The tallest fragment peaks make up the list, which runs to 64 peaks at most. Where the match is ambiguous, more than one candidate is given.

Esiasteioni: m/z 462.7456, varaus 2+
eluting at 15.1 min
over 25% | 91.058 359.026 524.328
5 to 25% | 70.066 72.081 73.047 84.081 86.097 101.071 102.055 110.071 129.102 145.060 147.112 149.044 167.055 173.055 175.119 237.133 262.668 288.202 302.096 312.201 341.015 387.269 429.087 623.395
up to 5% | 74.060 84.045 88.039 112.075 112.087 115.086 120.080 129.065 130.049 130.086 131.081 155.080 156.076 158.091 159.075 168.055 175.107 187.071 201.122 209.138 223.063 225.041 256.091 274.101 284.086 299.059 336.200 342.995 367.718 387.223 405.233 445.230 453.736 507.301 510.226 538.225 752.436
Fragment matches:
- y1+ +R, 175.119
- y2+ +I, 288.202
- y3+ +V, 387.269
- y4+ +H, 524.328
- y4++, 262.668
- y5+ +V, 623.395
- y5++, 312.201
- y6+ +E, 752.436
- y7++ +G, 405.233
- b2+ +DG, 173.055
- b3+ +E, 302.096
- b5+ +VH, 538.225
- y1-NH3+, 158.091
- y4-NH3+, 507.301
- y6-H2O++, 367.718
- b3-H2O+, 284.086
- a1+, 88.039
- a2+, 145.060
- a3+, 274.101
- a5+, 510.226
- p-H2O++, 453.736
- internal VHV, 336.200
- imm. V, 72.081
- imm. E-H2O, 84.045
- imm. L/I, 86.097
- imm. E, 102.055
- imm. H, 110.071
- imm. R-NH3, 112.087
Candidate: DGEVHVIR (very strong)
PTMs: none | Monoisotopic mass: 923.4825 Da | Error: -6.3 ppm | Intensity explained: 45% | Cleavages seen: 7 of 7 | Precursor neutral mass: 923.477 Da

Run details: Species: Nitrospira moscoviensis. Recorded for this sample: run type: fraction series; strain: M-1; genome: NZ_CP011801.1; material: cells; medium: NOB mineral salts medium with nitrite; setting: membrane bioreactor, steady state; extract: soluble protein fraction, high pH reversed-phase fractionated; fraction: high pH fraction 2. Cleaved with trypsin. The experiment used Q Exactive as its mass spectrometer.